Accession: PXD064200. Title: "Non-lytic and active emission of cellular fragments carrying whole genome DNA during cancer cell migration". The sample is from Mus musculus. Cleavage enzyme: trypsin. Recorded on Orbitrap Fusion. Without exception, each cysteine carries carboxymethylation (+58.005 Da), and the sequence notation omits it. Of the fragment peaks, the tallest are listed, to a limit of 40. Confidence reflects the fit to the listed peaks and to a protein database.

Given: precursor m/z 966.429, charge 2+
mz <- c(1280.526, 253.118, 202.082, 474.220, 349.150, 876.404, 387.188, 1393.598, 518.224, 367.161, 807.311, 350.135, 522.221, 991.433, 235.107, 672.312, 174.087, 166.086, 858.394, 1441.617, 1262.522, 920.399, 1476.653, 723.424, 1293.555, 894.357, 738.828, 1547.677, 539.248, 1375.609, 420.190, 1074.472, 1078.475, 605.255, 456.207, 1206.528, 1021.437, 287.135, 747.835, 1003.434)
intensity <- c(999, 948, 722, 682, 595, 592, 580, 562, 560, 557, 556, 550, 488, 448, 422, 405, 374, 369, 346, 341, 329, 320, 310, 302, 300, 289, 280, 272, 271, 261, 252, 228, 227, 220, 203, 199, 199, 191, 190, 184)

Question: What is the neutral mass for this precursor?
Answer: It comes to 1930.843 Da, via (m/z − 1.00728) × 2.

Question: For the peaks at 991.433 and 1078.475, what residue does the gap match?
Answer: gap=87.042; residue=serine (S); residue mass=87.032

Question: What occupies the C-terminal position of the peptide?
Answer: It is phenylalanine (F).

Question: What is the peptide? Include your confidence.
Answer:
1. TGLDSPTGFDSSDITANSF - 0.99

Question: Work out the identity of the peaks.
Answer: y1+ 166.086 | y2+ 253.118 | y3+ 367.161 | y5+ 539.248 | b4+ 387.188 | b5+ 474.220 | b7+ 672.312 | b9+ 876.404 | b10+ 991.433 | b11+ 1078.475 | b13+ 1280.526 | b14+ 1393.598 | y2-H2O+ 235.107 | y3-H2O+ 349.150 | y3-NH3+ 350.135 | y4-H2O+ 420.190 | y5-NH3+ 522.221 | y14-NH3+ 1441.617 | b5-H2O+ 456.207 | b9-H2O+ 858.394 | b13-H2O+ 1262.522 | b14-H2O+ 1375.609 | b15-H2O+ 1476.653 | b16-H2O+ 1547.677 | int NS-CO 174.087 | int NS 202.082 | int TAN 287.135 | int PTGFD 518.224 | int PTGFDS 605.255

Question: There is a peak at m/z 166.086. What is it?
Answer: That peak, m/z 166.086, is y1+: the last residue (F), charge 1+.

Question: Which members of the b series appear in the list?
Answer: b4, b5, b7, b9, b10, b11, b13 and b14.

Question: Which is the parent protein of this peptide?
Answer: Fibronectin (Fn1, P11276), residues 1446 to 1464.

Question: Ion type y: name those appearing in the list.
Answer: y1, y2, y3 and y5.